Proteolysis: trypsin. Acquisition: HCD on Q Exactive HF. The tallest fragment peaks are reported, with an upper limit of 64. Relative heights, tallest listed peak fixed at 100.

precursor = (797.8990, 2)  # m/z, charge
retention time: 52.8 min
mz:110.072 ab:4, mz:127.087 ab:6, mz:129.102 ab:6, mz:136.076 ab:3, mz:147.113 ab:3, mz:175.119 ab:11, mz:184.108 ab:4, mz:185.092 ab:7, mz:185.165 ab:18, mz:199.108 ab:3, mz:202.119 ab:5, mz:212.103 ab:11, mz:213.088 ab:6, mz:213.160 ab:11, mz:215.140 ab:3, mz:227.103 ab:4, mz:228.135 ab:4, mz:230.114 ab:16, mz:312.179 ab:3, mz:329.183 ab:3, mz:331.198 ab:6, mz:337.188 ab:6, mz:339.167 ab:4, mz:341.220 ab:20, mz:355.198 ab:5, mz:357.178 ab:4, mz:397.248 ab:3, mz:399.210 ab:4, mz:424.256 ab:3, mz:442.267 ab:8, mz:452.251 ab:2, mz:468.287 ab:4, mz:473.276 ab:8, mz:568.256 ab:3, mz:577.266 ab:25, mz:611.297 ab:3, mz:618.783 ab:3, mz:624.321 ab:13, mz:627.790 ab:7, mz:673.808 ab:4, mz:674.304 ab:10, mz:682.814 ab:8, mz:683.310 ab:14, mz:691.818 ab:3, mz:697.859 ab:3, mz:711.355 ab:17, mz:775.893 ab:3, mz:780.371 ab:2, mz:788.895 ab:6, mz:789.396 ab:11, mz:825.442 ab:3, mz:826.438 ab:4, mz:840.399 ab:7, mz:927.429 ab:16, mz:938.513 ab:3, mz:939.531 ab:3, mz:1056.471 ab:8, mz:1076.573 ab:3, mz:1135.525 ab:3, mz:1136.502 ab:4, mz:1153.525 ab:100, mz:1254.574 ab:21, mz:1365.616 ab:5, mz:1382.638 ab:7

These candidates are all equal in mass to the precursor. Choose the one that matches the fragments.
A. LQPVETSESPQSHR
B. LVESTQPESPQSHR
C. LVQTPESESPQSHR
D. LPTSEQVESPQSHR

Answer: C (LVQTPESESPQSHR). How many b and y ions match? 7 for A, 9 for B, 17 for C and 6 for D.

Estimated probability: 0.99
Ions assigned: H immonium (110.072), y1 (175.119), int(SP) (185.092), a2 (185.165), int(TP) (199.108), int(QT-CO) (202.119), int(QT-H2O) (212.103), b2 (213.160), int(PE) (227.103), int(VQ) (228.135), int(QT) (230.114), y2 (312.179), int(VQT) (329.183), b3 (341.220), y3 (399.210), b4-H2O (424.256), b4 (442.267), y10-H2O++ (568.256), y10++ (577.266), y11-H2O++ (618.783), y5 (624.321), y11++ (627.790), y12-H2O++ (682.814), y12-NH3++ (683.310), y12++ (691.818), y6 (711.355), p-H2O++ (788.895), p-H2O++ isotope (789.396), y7 (840.399), y8 (927.429), y9 (1056.471), y10-NH3 (1136.502), y10 (1153.525), y11 (1254.574), y12-NH3 (1365.616), y12 (1382.638)